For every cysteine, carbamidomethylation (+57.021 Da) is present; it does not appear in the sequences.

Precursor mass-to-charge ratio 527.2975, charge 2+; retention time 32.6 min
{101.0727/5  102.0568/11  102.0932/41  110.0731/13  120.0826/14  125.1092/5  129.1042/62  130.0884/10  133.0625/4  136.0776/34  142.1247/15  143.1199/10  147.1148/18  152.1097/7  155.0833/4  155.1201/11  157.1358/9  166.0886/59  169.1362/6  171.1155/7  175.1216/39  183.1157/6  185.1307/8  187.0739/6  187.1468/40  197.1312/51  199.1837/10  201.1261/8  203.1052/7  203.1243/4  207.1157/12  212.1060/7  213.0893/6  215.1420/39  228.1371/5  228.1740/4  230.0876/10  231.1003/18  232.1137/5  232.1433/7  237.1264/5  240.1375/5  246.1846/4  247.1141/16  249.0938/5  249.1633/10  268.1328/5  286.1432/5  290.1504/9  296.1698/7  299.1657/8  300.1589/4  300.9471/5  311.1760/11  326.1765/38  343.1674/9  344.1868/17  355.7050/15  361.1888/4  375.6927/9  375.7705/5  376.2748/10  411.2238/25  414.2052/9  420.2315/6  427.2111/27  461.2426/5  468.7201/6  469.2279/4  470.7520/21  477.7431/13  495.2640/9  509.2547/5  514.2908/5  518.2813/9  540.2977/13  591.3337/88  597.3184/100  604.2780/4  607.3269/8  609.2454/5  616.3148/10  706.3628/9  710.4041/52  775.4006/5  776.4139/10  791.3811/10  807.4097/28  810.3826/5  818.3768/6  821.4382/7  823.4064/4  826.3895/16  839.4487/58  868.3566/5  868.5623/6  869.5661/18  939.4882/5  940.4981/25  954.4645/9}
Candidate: LTEIGIHDR
Match probability: 99%
Modified residues: none
Calculated mass: 1052.5615 Da
Error: +18.0 ppm
Matched intensity: 45%
Cleavages seen: 8 of 8
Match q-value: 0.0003
Ion assignments: 597.3184 is y5, 839.4487 is y7, 710.4041 is y6, 197.1312 is b2-H2O, 187.1468 is a2, 175.1216 is y1, 215.1420 is b2, 326.1765 is b3-H2O, 427.2111 is y3, 411.2238 is y7-H2O++, 940.4981 is y8, 470.7520 is y8++, 231.1003 is TE internal, 344.1868 is b3, 355.7050 is y6++, 110.0731 is immonium H, 540.2977 is y4, 102.0568 is immonium E, 143.1199 is IG-CO internal, 290.1504 is y2, 299.1657 is y5++, 821.4382 is y7-H2O, 203.1052 is TE-CO internal, 171.1155 is IG internal, 420.2315 is y7++, 213.0893 is TE-H2O internal, 514.2908 is b5, 300.1589 is EIG internal

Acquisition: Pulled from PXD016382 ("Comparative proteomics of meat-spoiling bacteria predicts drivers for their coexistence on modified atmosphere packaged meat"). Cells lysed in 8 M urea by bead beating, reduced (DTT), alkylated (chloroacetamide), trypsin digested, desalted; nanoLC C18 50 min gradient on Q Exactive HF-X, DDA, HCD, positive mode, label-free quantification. The sample: material: bacterial cells; medium: meat simulation medium; time: exponential growth phase. Peptides were generated by digestion with trypsin. Spectra from Q Exactive HF-X, fragmentation method HCD.